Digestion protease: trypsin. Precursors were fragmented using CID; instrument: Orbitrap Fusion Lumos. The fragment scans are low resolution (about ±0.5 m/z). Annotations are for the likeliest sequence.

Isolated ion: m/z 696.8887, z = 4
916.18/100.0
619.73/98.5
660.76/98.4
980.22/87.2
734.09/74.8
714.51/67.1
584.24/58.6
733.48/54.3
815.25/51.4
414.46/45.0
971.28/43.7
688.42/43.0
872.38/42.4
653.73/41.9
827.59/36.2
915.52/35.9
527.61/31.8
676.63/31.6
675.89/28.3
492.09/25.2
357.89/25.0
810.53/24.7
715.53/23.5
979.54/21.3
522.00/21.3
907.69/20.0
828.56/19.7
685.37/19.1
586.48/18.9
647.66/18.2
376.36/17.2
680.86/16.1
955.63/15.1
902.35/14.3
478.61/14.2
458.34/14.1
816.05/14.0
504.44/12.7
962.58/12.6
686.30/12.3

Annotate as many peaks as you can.
357.89 is b4++, 376.36 is y1, 458.34 is b2, 492.09 is y6++, 504.44 is y2, 522.00 is b7++, 527.61 is y7++, 586.48 is b3, 653.73 is y15+++, 675.89 is y10++, 714.51 is b4, 715.53 is b4 13C, 733.48 is y11++, 815.25 is y12++, 827.59 is b5, 828.56 is b5 13C, 872.38 is y13++, 902.35 is b14++, 915.52 is y14++, 955.63 is b6, 979.54 is y15++

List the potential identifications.
[TMT6plex]-EVQQIQSNYDIAIAELHVQK[TMT6plex] [confident, 99%]